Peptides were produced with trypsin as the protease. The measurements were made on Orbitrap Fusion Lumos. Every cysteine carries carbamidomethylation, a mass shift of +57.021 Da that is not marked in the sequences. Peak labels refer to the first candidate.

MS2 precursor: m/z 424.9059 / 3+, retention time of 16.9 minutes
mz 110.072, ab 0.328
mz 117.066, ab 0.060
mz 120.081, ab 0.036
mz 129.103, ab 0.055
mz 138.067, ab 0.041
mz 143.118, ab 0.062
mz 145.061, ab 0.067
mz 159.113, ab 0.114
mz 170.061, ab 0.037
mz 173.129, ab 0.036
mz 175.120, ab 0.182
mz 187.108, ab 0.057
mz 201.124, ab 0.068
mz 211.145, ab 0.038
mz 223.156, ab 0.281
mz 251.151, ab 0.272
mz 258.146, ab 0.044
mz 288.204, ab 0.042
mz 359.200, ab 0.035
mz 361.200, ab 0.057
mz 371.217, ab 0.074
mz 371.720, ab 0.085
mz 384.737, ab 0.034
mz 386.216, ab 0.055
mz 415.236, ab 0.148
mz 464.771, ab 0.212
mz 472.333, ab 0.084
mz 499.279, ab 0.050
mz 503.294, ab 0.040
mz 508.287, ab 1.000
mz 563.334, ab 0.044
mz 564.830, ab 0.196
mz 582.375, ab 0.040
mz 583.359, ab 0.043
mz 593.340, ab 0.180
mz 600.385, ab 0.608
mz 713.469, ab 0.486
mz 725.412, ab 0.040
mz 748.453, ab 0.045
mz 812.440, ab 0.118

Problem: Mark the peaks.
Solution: 117.07 a(2) | 145.06 b(2) | 159.11 int(SV-28) | 173.13 int(LS-28) | 175.12 y(1) | 187.11 int(SV) | 201.12 int(LS) | 258.15 b(3) | 371.72 y(6)^2+ | 386.22 y(3) | 415.24 y(7)^2+ | 464.77 y(8)^2+ | 499.28 y(9)-18^2+ | 508.29 y(9)^2+ | 564.83 y(10)^2+ | 593.34 y(11)^2+ | 725.41 y(6)-17 | 812.44 y(7)-17

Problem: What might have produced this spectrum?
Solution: SGLSVSSLRPNR
Confidence in the match: secure